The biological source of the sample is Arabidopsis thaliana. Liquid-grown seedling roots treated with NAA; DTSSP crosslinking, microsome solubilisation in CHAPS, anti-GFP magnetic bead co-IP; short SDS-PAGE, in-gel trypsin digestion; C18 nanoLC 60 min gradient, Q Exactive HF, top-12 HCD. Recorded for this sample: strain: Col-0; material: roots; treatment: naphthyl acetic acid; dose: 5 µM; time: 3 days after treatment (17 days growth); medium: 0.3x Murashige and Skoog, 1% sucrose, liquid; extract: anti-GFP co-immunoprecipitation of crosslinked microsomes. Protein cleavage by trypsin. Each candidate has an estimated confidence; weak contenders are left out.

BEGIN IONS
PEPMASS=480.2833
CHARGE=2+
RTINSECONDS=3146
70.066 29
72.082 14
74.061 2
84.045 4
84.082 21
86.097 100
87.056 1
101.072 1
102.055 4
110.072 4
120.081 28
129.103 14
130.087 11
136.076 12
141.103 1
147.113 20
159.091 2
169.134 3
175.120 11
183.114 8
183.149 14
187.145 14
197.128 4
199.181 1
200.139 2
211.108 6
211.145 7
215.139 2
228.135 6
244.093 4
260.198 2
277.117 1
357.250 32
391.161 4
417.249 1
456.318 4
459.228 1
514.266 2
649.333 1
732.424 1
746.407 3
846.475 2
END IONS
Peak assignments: 70.07 is imm P | 72.08 is imm V | 84.05 is imm E-18 | 84.08 is imm K-17 | 86.10 is imm L/I | 87.06 is imm N | 102.06 is imm E | 120.08 is imm F | 129.10 is y1-18 | 130.09 is y1-17 | 147.11 is y1 | 169.13 is internal VP-28 | 183.15 is internal PI-28 | 197.13 is internal VP | 200.14 is a2 | 211.11 is b2-17 | 211.15 is internal PI | 228.14 is b2 | 244.09 is internal NE | 260.20 is y2 | 277.12 is internal EF | 357.25 is y3 | 391.16 is internal NEF | 456.32 is y4 | 732.42 is y6 | 846.48 is y7
Interpretation: LNEFVPIK
ID confidence: firm, 99%
Not ruled out: none close
Modifications: none | Calculated mass: 958.5488 Da | Precursor error: +3.4 ppm | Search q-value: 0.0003 | Order taken from the database: E3-F4